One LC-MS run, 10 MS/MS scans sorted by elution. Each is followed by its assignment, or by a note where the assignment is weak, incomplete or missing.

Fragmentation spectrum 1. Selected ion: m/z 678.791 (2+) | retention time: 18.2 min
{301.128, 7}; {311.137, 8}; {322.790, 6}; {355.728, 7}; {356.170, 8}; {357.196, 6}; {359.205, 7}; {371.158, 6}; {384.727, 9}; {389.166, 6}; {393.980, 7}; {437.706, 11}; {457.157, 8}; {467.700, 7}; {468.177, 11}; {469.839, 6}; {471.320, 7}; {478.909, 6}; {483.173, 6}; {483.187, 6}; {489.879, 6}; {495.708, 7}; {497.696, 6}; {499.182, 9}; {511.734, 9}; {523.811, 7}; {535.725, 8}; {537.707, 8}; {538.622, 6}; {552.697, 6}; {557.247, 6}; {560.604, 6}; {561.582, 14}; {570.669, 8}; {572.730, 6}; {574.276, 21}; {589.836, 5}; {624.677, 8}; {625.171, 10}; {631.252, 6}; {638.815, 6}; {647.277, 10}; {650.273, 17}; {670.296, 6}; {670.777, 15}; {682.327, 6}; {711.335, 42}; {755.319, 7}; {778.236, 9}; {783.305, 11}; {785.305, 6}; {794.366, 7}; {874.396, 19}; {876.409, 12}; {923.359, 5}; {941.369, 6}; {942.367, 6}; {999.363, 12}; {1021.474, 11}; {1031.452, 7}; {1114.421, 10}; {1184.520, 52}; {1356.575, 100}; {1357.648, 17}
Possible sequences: {"GDYFYHSENPK": "high"}
Chemical formula: C62H81N15O20 | Calculated mass: 1355.5782 Da | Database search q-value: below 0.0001 | Protein: Transmembrane protein 43 (TMEM43, A0AAA9S182) | Observed mass: 1355.567 Da
Marked peaks: {"prec": 1356.575, "y9": 1184.520, "y6": 711.335, "y5": 574.276, "y7": 874.396, "y10++": 650.273, "b8": 999.363, "y8": 1021.474, "y7++": 437.706, "b6": 783.305, "int(HSEN)": 468.177, "y6++": 356.170, "b4": 483.187, "y5-NH3": 557.247}

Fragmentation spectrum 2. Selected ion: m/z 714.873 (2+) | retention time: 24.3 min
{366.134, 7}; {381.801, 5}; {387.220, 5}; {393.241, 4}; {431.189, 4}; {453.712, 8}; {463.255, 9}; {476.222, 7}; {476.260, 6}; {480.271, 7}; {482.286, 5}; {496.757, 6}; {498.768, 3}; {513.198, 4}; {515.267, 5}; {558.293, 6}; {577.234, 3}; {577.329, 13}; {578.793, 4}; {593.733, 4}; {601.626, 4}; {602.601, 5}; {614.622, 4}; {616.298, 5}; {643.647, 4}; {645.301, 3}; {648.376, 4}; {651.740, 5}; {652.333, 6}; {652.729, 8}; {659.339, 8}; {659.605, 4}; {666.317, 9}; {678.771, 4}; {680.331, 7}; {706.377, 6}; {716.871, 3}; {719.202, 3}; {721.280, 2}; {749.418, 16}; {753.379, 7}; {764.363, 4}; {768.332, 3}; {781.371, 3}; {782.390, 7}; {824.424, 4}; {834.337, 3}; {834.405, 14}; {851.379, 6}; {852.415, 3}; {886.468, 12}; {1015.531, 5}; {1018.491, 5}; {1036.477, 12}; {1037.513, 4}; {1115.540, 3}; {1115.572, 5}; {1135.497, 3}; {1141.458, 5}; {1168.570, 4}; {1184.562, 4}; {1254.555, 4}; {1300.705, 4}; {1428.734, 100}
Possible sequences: {"LAETQHTAPSFVK": "fairly high"}
Chemical formula: C64H101N17O20 | Calculated mass: 1427.7409 Da | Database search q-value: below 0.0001 | Protein: ATP-dependent zinc metalloprotease YME1L1 (YME1L1, A0AAA9TTJ9) | Observed mass: 1427.731 Da
Marked peaks: {"prec": 1428.734, "y7": 749.418, "b8-H2O": 834.405, "y5": 577.329, "y8": 886.468, "b10": 1036.477, "y4-NH3": 463.255, "b6": 680.331, "a7": 753.379, "y4": 480.271, "y10++": 558.293, "a6": 652.333, "y10": 1115.572, "b10-H2O": 1018.491, "y3": 393.241, "y6": 648.376, "b7-NH3": 764.363, "a8": 824.424, "y9-H2O++": 498.768, "b8": 852.415, "b7": 781.371}

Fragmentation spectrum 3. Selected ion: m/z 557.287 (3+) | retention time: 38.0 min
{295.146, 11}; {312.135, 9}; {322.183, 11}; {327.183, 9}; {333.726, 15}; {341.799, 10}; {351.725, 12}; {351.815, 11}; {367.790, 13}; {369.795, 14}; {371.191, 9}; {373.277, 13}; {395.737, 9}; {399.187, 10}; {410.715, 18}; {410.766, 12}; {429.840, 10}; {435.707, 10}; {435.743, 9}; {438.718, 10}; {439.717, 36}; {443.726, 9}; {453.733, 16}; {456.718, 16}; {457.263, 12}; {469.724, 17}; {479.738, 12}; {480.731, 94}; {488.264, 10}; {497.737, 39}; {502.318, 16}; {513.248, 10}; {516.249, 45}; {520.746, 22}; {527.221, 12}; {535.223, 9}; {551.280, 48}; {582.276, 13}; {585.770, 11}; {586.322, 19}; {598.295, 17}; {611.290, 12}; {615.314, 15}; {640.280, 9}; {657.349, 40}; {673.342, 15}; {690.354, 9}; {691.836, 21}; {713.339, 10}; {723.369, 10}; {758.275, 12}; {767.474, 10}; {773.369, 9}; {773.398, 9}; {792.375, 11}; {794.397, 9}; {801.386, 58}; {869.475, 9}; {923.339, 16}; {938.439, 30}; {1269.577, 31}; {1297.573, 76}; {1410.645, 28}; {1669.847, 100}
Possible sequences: {"RDPFVGEHTEEILK": "high"}
Chemical formula: C74H116N20O24 | Calculated mass: 1668.8471 Da | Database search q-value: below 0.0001 | Protein: Alpha-methylacyl-CoA racemase (AMACR, Q148I9) | Observed mass: 1668.839 Da
Marked peaks: {"prec": 1669.847, "b11": 1297.573, "b7": 801.386, "prec-H2O+++": 551.280, "b4": 516.249, "a11": 1269.577, "b8": 938.439, "b12": 1410.645, "b8++": 469.724, "b5-NH3": 598.295, "y4": 502.318, "b5": 615.314, "y3": 373.277, "b11-H2O++": 640.280, "y7": 869.475}

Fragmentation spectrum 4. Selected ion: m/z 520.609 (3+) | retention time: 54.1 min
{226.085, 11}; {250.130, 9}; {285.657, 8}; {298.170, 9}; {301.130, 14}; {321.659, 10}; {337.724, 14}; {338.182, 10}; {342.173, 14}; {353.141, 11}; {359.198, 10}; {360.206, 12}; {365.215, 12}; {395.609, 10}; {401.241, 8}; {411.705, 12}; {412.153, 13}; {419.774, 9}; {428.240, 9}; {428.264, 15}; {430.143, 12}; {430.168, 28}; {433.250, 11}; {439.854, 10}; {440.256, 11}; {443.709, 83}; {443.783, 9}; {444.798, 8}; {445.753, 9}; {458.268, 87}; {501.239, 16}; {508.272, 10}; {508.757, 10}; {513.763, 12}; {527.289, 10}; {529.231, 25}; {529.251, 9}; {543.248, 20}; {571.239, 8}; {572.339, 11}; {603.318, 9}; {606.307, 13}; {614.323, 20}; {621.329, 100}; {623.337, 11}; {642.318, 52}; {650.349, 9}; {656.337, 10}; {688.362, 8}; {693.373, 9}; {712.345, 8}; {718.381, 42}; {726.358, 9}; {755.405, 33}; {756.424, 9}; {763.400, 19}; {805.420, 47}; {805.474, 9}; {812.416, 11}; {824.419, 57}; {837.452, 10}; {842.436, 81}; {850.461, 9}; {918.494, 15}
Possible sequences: {"VEYHLLSPYVSPR": "high"}
Chemical formula: C73H110N18O20 | Calculated mass: 1558.8144 Da | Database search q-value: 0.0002 | Protein: Transferrin receptor protein 1 (TFRC, A0AAA9U1C1) | Observed mass: 1558.805 Da
Marked peaks: {"y5": 621.329, "y4": 458.268, "b7": 842.436, "b7-H2O": 824.419, "b5": 642.318, "y7": 805.420, "y6": 718.381, "b6": 755.405, "int(EYH)": 430.168, "b4": 529.231, "a5": 614.323, "int(EYHL)": 543.248, "a4": 501.239, "y8": 918.494, "y3-NH3": 342.173, "y4-H2O": 440.256, "int(YHLL)": 527.289, "y3": 359.198, "b5++": 321.659, "int(LSP)": 298.170, "y5-H2O": 603.318}

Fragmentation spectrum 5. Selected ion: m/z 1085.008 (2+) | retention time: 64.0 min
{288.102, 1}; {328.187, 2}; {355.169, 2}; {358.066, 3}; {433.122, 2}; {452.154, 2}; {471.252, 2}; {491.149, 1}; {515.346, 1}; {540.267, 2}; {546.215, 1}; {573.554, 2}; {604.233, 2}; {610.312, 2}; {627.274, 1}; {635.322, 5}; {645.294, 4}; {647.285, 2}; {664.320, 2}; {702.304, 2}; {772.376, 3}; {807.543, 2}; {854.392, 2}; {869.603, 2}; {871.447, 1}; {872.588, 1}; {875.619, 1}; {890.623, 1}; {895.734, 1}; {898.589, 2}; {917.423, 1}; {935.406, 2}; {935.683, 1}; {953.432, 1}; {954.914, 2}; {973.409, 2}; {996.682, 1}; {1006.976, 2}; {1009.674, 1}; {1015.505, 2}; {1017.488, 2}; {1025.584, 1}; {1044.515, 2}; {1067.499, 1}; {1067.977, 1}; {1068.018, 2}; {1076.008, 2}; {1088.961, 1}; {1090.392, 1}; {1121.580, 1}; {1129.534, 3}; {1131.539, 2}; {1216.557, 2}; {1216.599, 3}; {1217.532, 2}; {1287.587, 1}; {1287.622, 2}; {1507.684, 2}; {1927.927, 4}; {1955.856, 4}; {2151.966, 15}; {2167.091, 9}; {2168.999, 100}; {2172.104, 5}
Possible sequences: {"IVDNGYGYASNGSVYFDTVK": "fairly high"}
Chemical formula: C98H141N23O33 | Calculated mass: 2168.0062 Da | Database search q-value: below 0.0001 | Protein: Cysteine--tRNA ligase, cytoplasmic (CARS1, A0AAF6DLF4) | Observed mass: 2168.001 Da
Marked peaks: {"prec": 2168.999, "y12-H2O++": 635.322, "b6-NH3": 645.294, "y10": 1129.534, "y6": 772.376, "y11": 1216.599, "y14": 1507.684, "prec-H2O++": 1076.008, "b7-NH3": 702.304, "b3": 328.187, "y12": 1287.622, "y9": 1015.505, "b9": 953.432, "y7": 871.447}

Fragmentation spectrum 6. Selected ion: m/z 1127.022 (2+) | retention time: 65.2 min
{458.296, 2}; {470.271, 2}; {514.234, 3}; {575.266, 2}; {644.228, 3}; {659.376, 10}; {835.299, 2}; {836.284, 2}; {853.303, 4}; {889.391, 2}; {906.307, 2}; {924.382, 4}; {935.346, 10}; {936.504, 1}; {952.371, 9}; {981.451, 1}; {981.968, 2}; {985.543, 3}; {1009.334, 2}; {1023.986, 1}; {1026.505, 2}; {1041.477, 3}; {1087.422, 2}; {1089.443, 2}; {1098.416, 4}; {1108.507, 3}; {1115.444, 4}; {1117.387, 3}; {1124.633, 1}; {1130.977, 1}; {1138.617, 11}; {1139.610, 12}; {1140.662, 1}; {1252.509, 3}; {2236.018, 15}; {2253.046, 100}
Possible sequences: {"YQM[+15.9949]GDQNVYPGPIDNSGLLR": "low"}
Observed mass: 2252.029 Da
Marked peaks: {"prec": 2253.046, "y11": 1138.617, "b8-NH3": 935.346, "y6": 659.376, "b8": 952.371, "b7": 853.303, "b9": 1115.444, "b9-NH3": 1098.416, "a8": 924.382, "b7-NH3": 836.284, "b7-H2O": 835.299, "y18++": 981.451}

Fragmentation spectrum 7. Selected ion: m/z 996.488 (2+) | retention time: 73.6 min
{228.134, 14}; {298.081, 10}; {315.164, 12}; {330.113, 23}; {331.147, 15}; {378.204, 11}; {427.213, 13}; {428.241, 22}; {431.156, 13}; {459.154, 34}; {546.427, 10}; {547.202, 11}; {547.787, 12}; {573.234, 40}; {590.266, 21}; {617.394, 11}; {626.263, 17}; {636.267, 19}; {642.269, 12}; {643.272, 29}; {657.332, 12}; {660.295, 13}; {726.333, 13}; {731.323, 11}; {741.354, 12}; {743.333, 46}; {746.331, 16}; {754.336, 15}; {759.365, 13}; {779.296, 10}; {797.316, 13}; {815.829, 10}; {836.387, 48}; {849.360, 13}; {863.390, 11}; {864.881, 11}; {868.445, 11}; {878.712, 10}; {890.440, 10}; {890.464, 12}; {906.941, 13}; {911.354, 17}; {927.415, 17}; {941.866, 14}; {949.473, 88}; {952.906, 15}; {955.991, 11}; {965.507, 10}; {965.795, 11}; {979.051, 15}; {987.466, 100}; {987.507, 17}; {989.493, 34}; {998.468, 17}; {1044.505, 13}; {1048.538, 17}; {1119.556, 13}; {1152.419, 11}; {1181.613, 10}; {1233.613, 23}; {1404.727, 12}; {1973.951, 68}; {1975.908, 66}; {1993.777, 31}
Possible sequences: {"QM[+15.9949]AEIAVNAVLTVADM[+15.9949]QR": "fairly high"}
Chemical formula: C82H142N24O29S2 | Calculated mass: 1990.9816 Da | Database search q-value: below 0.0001 | Protein: T-complex protein 1 subunit epsilon (CCT5, F1MWD3) | Observed mass: 1990.961 Da
Marked peaks: {"y8": 949.473, "y7": 836.387, "b4-NH3": 459.154, "b6-NH3": 643.272, "b3-NH3": 330.113, "y11": 1233.613, "y5": 636.267, "b9-NH3": 927.415, "y9": 1048.538, "y10": 1119.556, "b7": 759.365, "b6": 660.295, "b7-H2O": 741.354}

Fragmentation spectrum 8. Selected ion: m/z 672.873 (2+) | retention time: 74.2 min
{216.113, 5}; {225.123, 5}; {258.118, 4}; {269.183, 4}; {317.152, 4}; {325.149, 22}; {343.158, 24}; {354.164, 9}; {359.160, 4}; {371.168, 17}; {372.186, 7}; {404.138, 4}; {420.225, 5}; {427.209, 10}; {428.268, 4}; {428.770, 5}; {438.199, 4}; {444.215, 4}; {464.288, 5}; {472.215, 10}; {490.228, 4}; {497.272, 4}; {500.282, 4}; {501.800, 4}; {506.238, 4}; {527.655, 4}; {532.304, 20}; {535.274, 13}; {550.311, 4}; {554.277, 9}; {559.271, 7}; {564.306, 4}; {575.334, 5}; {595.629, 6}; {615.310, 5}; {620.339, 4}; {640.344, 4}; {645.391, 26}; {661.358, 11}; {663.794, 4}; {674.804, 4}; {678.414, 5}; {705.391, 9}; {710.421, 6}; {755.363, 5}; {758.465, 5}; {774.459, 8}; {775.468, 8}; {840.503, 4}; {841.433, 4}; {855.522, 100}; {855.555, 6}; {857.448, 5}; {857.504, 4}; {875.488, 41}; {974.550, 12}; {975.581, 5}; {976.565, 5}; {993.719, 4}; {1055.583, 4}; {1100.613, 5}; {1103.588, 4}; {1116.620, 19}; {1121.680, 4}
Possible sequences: {"EVNFPILSANIK": "high"}
Chemical formula: C62H101N15O18 | Calculated mass: 1343.7449 Da | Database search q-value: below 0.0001 | Protein: 5'-nucleotidase (NT5E, Q05927) | Observed mass: 1343.731 Da
Marked peaks: {"y8": 855.522, "y6": 645.391, "b3": 343.158, "b3-H2O": 325.149, "y5": 532.304, "y10": 1116.620, "b4-H2O": 472.215, "y7": 758.465, "y10-NH3++": 550.311, "b4": 490.228, "y8++": 428.268, "y9++": 501.800}

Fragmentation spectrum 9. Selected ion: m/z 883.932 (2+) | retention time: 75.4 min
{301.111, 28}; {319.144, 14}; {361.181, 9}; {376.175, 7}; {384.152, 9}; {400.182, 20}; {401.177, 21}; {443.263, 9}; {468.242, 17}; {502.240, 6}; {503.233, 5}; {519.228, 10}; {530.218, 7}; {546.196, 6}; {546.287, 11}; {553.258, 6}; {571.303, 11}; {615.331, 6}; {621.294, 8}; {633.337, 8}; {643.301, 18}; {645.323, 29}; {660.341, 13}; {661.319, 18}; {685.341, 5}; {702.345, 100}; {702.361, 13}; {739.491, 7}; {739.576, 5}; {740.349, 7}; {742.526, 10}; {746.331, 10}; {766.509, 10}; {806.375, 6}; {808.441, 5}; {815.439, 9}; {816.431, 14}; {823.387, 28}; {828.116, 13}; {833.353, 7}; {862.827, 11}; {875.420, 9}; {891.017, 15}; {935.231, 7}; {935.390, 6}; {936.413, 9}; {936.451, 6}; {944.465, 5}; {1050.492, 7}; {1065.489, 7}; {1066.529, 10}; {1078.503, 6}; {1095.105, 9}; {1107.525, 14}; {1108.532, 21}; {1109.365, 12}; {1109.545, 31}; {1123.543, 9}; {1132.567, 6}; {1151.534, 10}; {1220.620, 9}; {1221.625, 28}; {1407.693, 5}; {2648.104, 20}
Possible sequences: {"NGEVFLYEIGGNIGER": "high"}
Chemical formula: C78H119N21O26 | Calculated mass: 1765.8635 Da | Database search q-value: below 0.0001 | Protein: Rho GTPase-activating protein 18 (ARHGAP18, A0AAF6DLS1) | Observed mass: 1765.849 Da
Marked peaks: {"y7": 702.345, "y6": 645.323, "b7": 823.387, "b3": 301.111, "b4": 400.182, "b6-NH3": 643.301, "y10": 1107.525, "b6": 660.341, "y3": 361.181, "y8": 815.439, "y11": 1220.620, "prec-NH3++": 875.420, "b5-NH3": 530.218, "int(FLYE)": 553.258, "b8-NH3": 935.390, "b7-NH3": 806.375, "y9": 944.465}

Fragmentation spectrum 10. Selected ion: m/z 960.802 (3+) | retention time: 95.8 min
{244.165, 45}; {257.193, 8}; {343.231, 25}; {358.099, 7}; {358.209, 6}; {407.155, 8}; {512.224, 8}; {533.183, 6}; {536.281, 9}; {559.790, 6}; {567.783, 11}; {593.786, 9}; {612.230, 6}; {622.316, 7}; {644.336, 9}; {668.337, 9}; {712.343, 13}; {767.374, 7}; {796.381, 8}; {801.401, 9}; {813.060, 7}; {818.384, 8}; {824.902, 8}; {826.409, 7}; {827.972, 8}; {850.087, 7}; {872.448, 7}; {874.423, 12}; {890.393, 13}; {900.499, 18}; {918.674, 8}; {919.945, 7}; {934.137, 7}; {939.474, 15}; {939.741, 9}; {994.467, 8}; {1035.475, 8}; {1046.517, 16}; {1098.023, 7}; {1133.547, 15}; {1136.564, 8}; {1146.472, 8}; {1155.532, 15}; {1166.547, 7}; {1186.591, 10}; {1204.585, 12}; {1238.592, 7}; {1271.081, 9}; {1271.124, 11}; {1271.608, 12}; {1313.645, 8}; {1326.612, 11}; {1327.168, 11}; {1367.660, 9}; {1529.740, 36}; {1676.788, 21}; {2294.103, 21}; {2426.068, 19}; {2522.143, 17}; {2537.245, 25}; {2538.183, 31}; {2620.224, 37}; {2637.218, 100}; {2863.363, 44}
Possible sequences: {"DLDPFLC[+57.0215]THLVFAFASM[+15.9949]SNNQIVPK": "fairly high"}
Chemical formula: C130H198N32O38S2 | Calculated mass: 2879.3986 Da | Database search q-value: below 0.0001 | Protein: Oviduct-specific glycoprotein (OVGP1, Q28042) | Observed mass: 2879.384 Da
Marked peaks: {"b23": 2637.218, "y2": 244.165, "b23-NH3": 2620.224, "b13": 1529.740, "b22": 2538.183, "y3": 343.231, "y22": 2537.245, "b14": 1676.788, "y9": 1046.517, "y10": 1133.547, "b15++": 874.423, "y11": 1204.585, "y11-H2O": 1186.591, "b24++": 1367.660, "y11-H2O++": 593.786, "int(LC[+57.0215]TH)": 512.224, "y15-NH3++": 826.409, "int(PFL)": 358.209}

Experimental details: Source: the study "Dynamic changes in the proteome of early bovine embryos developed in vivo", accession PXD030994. The sample was sourced from Bos taurus. The study follows proteome changes across preimplantation development of bovine embryos produced in vivo in superovulated, inseminated donor cows. Pools of embryos at successive stages (8-12 cell, morula, compact morula, blastocyst in these runs) were compared by label-free spectral counting, with pairwise comparisons between consecutive stages. Sample details: strain: Holstein (donor dams); material: pooled embryos; setting: developed in vivo; time: blastocyst. Cleavage enzyme: trypsin. Run on timsTOF Pro.